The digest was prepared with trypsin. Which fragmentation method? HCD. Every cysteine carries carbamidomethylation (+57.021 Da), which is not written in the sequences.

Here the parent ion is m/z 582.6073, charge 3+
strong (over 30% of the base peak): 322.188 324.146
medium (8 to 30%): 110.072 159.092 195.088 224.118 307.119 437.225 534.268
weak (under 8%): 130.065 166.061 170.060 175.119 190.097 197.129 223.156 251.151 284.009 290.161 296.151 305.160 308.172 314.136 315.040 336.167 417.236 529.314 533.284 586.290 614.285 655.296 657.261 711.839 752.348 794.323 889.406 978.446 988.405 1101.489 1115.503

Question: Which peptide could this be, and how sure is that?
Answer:
* WHLGHHGSYHPN(+0.98)FR: 0.99

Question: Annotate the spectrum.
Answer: 110.072 is imm. H, 159.092 is imm. W, 175.119 is y1, 195.088 is int(GH), 223.156 is int(HL-CO), 251.151 is int(HL), 296.151 is a2, 305.160 is y2-NH3, 308.172 is int(HLG), 322.188 is y2, 324.146 is b2, 336.167 is y5(2+), 437.225 is b3, 534.268 is y4, 711.839 is y12(2+), 978.446 is y8, 1115.503 is y9

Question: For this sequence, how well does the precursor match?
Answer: Referenced to the computed m/z of 582.6063, the error is +1.7 ppm.

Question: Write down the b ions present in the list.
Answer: b2 and b3.

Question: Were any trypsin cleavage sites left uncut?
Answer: No.

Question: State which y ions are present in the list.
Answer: y1, y2, y4, y5, y8, y9 and y12.